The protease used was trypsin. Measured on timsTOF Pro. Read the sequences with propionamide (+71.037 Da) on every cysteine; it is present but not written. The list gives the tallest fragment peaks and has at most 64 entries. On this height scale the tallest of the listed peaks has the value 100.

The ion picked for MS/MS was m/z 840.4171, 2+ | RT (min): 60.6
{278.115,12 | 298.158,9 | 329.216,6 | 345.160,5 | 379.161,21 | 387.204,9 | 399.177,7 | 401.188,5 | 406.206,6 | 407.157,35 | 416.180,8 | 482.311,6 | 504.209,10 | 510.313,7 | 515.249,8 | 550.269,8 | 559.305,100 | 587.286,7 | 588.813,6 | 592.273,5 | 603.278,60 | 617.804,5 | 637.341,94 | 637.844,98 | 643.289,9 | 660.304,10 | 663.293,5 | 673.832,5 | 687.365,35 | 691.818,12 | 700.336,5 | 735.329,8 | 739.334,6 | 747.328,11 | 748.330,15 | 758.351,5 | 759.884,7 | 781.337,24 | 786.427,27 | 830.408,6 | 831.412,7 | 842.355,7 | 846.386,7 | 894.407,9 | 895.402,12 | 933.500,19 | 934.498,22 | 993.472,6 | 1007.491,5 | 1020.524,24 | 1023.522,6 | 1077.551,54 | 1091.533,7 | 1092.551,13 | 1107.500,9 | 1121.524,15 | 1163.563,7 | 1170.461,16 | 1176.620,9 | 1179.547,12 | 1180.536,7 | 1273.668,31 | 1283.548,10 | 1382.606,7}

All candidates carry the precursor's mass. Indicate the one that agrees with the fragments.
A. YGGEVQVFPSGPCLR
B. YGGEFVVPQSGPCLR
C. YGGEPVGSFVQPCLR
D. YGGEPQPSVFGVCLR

YGGEPVGSFVQPCLR, option C. b and y ion matches: 6 for A, 7 for B, 19 for C and 7 for D.

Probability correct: 99%
What each peak is: 559.305 is y4, 637.844 is y11^2 M+1, 637.341 is y11^2, 603.278 is b6, 1077.551 is y9, 407.157 is b4, 687.365 is y5, 1273.668 is y11, 786.427 is y6, 1020.524 is y8, 934.498 is y7 M+1, 379.161 is a4, 933.500 is y7, 1121.524 is b11, 278.115 is b3, 747.328 is b8, 504.209 is b5, 660.304 is b7, 894.407 is b9, 1176.620 is y10, 831.412 is precursor-H2O^2, 588.813 is y10^2, 993.472 is b10